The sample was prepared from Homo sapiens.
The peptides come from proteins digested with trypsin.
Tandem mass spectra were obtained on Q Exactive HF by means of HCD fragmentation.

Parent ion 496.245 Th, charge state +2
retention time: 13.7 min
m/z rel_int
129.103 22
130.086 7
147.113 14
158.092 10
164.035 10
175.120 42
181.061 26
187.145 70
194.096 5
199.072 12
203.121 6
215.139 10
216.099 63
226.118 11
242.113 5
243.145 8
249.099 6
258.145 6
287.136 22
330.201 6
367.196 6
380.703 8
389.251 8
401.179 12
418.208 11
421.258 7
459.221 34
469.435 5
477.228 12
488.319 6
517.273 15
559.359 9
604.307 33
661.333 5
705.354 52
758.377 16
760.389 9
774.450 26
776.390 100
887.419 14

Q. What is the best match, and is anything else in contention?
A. SQATSVNER (confident, 99%)

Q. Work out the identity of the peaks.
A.
158.092	y1-NH3
175.120	y1
199.072	b2-NH3
216.099	b2
287.136	b3
401.179	y3-NH3
418.208	y3
517.273	y4
604.307	y5
705.354	y6
758.377	y7-H2O
776.390	y7
887.419	y8-NH3

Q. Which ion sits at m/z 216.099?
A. mz=216.099; ion=b2; description=the first 2 residues (SQ), charge 1+

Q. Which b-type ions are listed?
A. b2 and b3.

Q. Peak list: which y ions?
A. y1, y3, y4, y5, y6 and y7.

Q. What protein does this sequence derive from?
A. Propionyl-CoA carboxylase beta chain, mitochondrial (PCCB, P05166), residues 30 to 38.